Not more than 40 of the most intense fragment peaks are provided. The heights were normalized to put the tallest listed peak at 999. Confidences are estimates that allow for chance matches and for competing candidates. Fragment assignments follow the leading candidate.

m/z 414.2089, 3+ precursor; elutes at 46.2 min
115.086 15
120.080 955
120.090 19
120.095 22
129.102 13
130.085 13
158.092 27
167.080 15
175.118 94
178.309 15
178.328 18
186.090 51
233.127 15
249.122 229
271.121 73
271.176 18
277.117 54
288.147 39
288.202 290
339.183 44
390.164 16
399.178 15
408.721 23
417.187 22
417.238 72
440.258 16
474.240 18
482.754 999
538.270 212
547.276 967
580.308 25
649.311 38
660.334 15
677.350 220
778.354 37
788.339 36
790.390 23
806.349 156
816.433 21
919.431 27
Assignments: y1 +R (175.118), y2 +I (288.202), y3 +E (417.238), y4 +Y (580.308), y5 +P (677.350), y5^2 (339.183), y7^2 +MR (482.754), y8^2 +E (547.276), b2 +FE (277.117), y1-NH3 (158.092), y2-NH3 (271.176), y5-NH3 (660.334), y6-NH3 (816.433), y6-NH3^2 (408.721), y7-NH3^2 (474.240), y8-H2O^2 (538.270), a2 (249.122), internal MR (288.147), internal PYE (390.164), internal EMR-H2O (399.178), internal EMR (417.187), immonium F (120.080)
Possible sequences:
1) FEMRPYEIR, 0.99
Mods: none
Molecular formula: C56H85N15O15S
Precursor mass error: -1.7 ppm
Intensity explained: 88%
Order not shown by the fragments: M3-R4

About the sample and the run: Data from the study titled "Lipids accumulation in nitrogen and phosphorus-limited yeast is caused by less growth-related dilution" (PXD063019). Organisms in this study: Yarrowia lipolytica and Rhodotorula toruloides. Recorded for this sample: strain: IFO0880; material: cells; method: label-free data-dependent acquisition, Orbitrap Fusion Lumos. The proteins underwent trypsin digestion. Method used for fragmentation: HCD.